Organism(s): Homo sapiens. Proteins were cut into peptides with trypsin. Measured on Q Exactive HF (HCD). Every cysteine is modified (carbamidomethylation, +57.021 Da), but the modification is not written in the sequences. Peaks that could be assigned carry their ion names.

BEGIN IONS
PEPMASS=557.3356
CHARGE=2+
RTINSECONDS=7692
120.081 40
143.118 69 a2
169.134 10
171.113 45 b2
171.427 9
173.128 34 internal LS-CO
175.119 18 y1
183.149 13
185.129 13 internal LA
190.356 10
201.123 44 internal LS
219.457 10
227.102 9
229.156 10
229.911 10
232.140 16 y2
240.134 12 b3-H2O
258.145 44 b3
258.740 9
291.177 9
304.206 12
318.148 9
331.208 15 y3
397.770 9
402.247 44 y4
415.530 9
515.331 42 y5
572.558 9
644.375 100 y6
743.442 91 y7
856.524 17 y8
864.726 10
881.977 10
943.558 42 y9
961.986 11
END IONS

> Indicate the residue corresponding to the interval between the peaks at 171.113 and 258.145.
Gap 87.032: serine (S), residue mass 87.032.

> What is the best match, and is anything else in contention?
- GLSLVELAVGR - 99%

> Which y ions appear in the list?
y1, y2, y3, y4, y5, y6, y7, y8 and y9.

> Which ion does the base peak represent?
At m/z 644.375 the ion is y6, which denotes the last 6 residues (ELAVGR), charge 1+.